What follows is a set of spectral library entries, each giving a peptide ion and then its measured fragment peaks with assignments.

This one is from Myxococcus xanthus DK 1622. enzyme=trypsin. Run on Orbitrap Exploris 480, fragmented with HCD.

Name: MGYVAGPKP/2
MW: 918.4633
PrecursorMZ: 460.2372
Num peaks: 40
274.118 145
274.186 65
283.176 324 internal GPK
297.118 93
314.688 115
343.192 72
345.223 75
352.132 313 b3
354.215 107 internal AGPK
361.241 66
373.220 60
374.213 59
398.239 182 y4
403.220 165
410.203 69
411.204 81
430.730 256
445.530 157
445.865 80
449.216 84
450.755 132
451.246 84
469.277 481 y5
531.281 60
536.284 125
568.346 255 y6
569.340 75
619.358 164
646.369 87
648.329 64
649.333 112
660.362 65
685.386 531
731.407 267 y7
734.373 102
736.393 150
748.407 154
770.435 140
771.443 484
788.430 999 y8
Confidence in the match: 99%